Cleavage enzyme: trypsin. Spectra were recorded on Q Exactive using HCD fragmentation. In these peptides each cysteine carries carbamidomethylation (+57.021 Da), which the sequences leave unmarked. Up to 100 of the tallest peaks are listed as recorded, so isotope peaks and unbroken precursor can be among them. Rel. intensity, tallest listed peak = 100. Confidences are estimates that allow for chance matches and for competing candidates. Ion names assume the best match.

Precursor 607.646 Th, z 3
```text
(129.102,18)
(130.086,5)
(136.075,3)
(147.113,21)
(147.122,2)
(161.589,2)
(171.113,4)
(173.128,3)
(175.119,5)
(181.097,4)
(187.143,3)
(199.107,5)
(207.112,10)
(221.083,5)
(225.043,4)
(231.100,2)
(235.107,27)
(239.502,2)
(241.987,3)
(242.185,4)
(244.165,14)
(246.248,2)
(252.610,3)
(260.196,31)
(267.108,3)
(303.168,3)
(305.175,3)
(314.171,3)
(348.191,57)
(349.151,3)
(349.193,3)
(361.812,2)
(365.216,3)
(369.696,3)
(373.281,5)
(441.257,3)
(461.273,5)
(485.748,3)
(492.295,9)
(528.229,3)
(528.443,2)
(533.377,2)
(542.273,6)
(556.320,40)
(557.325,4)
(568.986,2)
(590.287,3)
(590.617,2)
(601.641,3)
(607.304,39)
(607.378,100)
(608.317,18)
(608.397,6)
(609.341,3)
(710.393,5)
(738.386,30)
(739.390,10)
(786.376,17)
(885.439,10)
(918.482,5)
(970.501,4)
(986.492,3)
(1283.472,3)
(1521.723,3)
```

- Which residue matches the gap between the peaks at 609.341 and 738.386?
  That is a gap of 129.045, so it matches glutamate (E) (residue mass 129.043).

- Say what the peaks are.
    175.119 y1 +R
  556.320 y5
  786.376 y7 +DD
  885.439 y8 +V
  986.492 y9 +T
  542.273 y10^2+ +P
  441.257 b4
  609.341 b6 +PA
  305.175 b6^2+
  738.386 b7 +E
  369.696 b7^2+
  918.482 b9-H2O
  710.393 a7
  601.641 parent-H2O^3+
  528.229 int. PTVDD
  557.325 y5 13C
  739.390 b7 13C

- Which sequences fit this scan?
  ANRVPAEPTVDDPNAVR - 99%

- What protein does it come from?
  UBX domain-containing protein (TRIADDRAFT_58970, B3S466, Trichoplax adhaerens), residues 268 to 284.